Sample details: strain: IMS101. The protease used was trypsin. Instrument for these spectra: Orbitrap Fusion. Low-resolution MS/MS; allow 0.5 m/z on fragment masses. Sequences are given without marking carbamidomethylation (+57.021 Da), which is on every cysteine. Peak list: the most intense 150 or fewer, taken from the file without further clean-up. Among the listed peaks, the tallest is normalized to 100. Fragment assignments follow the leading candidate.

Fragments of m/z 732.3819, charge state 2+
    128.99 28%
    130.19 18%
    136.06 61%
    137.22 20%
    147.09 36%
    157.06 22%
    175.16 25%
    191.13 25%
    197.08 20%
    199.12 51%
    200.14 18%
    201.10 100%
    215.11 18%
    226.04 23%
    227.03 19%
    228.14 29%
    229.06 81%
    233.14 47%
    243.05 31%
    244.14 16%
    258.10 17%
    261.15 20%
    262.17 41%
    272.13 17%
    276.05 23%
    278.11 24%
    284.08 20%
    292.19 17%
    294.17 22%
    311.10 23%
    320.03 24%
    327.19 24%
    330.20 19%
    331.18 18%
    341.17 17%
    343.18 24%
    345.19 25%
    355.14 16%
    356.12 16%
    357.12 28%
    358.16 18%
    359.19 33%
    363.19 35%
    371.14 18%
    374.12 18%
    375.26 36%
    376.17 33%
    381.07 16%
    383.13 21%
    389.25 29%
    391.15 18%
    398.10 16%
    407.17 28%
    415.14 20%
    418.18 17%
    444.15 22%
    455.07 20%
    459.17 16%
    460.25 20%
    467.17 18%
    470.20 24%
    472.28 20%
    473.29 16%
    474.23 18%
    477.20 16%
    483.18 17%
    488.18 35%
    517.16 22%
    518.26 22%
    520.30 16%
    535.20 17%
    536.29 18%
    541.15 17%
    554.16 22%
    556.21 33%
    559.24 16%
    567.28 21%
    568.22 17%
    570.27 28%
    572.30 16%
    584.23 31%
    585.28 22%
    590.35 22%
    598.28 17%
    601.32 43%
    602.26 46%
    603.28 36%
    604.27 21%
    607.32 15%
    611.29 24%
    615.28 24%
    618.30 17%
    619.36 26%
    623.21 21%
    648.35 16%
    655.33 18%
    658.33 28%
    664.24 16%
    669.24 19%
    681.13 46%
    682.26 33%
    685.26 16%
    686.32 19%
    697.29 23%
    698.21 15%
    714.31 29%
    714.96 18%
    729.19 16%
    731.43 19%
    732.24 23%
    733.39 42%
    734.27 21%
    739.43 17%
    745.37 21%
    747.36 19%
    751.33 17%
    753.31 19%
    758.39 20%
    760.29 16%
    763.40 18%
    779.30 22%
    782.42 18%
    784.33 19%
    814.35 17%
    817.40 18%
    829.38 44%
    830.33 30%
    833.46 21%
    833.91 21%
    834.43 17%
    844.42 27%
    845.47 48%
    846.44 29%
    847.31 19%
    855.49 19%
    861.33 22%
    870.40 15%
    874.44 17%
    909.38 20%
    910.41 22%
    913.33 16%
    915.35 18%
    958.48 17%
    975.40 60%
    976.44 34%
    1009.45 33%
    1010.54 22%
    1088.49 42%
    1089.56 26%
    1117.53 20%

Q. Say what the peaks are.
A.
147.09	y1
262.17	y2
375.26	y3
602.26	y5
861.33	y7
975.40	y8
1088.49	y9
229.06	b2
714.31	b6-17
201.10	a2
488.18	y4 or y8(2+)
844.42	b7-18 or y7-17
958.48	y8-17 or b8-18

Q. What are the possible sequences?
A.
  DLFINQMNLLDK	very high, 99%

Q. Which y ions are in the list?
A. y1, y2, y3, y5, y7, y8 and y9.

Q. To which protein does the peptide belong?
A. magnesium chelatase (Tery_3224, Q10ZI2), residues 1042 to 1053.

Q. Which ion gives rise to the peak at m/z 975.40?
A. The signal at m/z 975.40 is annotated y8: the last 8 residues (NQMNLLDK), charge 1+.

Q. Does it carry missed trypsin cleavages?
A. It has none.